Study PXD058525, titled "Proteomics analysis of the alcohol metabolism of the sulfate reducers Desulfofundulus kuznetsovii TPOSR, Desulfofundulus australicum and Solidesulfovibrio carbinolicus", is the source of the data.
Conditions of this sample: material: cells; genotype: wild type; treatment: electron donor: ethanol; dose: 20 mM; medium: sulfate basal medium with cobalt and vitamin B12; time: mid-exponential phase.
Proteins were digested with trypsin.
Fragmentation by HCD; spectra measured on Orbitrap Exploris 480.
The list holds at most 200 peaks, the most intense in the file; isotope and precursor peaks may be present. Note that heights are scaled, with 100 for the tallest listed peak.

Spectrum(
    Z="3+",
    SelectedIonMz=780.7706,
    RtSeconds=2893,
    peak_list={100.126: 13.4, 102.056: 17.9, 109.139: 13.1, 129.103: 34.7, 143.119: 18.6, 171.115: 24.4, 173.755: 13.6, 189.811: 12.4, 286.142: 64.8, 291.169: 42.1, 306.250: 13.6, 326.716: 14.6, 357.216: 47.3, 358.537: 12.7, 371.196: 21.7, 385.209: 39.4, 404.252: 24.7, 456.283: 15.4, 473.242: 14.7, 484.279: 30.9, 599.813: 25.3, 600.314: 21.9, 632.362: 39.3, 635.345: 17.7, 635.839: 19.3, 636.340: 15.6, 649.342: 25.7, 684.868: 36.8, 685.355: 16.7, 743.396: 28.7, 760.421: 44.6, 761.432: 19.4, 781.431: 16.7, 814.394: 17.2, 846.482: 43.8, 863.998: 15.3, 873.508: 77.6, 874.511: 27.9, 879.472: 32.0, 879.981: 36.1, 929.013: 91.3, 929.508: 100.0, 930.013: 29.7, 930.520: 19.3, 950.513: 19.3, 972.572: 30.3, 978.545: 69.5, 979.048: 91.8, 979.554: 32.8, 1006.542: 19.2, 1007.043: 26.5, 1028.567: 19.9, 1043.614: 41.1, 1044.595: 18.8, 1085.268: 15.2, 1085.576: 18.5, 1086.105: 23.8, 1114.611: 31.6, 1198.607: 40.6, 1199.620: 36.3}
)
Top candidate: LGDVVVSGRDEAVAVLQEVLSGK
Estimated probability: 99%
Mods: none; Formula: C101H174N28O35; Calculated mass: 2339.2696 Da; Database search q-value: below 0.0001
Assignments: Imm-E = 102.056 | y1-H2O = 129.103 | a2 = 143.119 | b2 = 171.115 | b3 = 286.142 | y3 = 291.169 | a4 = 357.216 | LQE internal = 371.196 | b4 = 385.209 | y4 = 404.252 | a5 = 456.283 | b5 = 484.279 | b12++ = 599.813 | b12++ 13C = 600.314 | y6 = 632.362 | b13++ = 649.342 | b14++ = 684.868 | y7-NH3 = 743.396 | y7 = 760.421 | y7 13C = 761.432 | y8 = 873.508 | y8 13C = 874.511 | y17++ = 879.472 | y17++ 13C = 879.981 | y18++ = 929.013 | y18++ 13C = 929.508 | y18++ 13C2 = 930.013 | y18++ 13C3 = 930.520 | y9 = 972.572 | y19++ = 978.545 | y19++ 13C = 979.048 | y19++ 13C2 = 979.554 | y10 = 1043.614 | y21++ = 1085.576 | b12 = 1198.607 | b12 13C = 1199.620